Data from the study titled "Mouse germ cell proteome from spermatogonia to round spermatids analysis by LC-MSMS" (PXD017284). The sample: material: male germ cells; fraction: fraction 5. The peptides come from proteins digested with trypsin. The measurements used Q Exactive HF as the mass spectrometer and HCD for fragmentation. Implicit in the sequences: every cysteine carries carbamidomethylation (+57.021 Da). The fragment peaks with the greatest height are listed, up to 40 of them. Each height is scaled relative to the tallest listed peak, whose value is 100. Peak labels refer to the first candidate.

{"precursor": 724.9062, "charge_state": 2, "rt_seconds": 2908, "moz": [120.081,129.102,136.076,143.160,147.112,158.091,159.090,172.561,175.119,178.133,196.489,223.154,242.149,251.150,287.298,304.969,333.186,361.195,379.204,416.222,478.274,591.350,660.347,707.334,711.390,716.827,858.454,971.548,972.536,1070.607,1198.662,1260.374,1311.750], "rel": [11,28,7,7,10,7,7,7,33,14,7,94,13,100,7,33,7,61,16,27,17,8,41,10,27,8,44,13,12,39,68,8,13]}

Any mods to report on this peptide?
No, none.

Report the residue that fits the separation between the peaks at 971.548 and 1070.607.
The separation is 99.059, consistent with valine (V) at residue mass 99.068.

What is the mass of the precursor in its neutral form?
1447.798 Da, where the mass equals 2 times (m/z − 1.00728).

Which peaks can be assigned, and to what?
175.12 y1 | 333.19 y3 | 711.39 y7 | 858.45 y8 | 971.55 y9 | 1070.61 y10 | 1198.66 y11 | 1311.75 y12 | 251.15 b2 | 379.20 b3 | 478.27 b4 | 158.09 y1-17 | 361.20 b3-18 | 223.15 a2 | 242.15 LQ internal | 120.08 imm(F)

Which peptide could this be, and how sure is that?
HLQVIFGHLAASR
Match confidence: 0.99

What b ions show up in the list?
b2, b3 and b4.

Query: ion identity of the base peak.
The peak at m/z 251.150 belongs to b2, i.e. the first 2 residues (HL), charge 1+.